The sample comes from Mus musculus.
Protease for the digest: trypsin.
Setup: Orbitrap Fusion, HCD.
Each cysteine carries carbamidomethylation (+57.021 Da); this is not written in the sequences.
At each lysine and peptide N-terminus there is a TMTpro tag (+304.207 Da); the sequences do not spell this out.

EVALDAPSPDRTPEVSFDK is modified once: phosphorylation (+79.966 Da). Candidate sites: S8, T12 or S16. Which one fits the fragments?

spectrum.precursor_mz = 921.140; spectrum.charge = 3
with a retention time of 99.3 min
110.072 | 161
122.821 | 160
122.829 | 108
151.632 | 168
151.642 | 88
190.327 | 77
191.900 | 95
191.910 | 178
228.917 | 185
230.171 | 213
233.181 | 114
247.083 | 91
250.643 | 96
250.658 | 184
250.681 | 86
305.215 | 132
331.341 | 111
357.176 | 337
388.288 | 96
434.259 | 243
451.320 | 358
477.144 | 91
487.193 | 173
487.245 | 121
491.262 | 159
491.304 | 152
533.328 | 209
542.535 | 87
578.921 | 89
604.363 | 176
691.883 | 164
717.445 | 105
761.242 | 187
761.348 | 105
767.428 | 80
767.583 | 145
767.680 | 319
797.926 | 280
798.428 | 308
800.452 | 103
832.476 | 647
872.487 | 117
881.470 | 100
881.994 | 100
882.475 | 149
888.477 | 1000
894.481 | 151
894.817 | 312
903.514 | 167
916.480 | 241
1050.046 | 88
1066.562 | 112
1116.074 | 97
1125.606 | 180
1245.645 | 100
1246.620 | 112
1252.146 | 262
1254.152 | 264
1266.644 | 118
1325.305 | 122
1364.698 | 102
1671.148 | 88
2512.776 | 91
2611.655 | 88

S8 is the site: EVALDAPS[Phospho]PDRTPEVSFDK. The evidence from y9++ at 691.883 and y11++ at 797.926 fits S8 and not T12. When tested against y9++ at 691.883, y11++ at 797.926 and y7 at 1125.606, the placement at S8 holds and the placement at S16 does not.

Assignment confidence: secure
Labelled peaks:
305.22: tag ion
434.26: b1
451.32: y1
533.33: b2
604.36: b3
691.88: y9++
717.45: b4
797.93: y11++
798.43: y11++ isotope
800.45: y4
832.48: b5
888.48: precursor-H3PO4+++
903.51: b6
916.48: y14-H3PO4++
1125.61: y7
1246.62: b9-H2O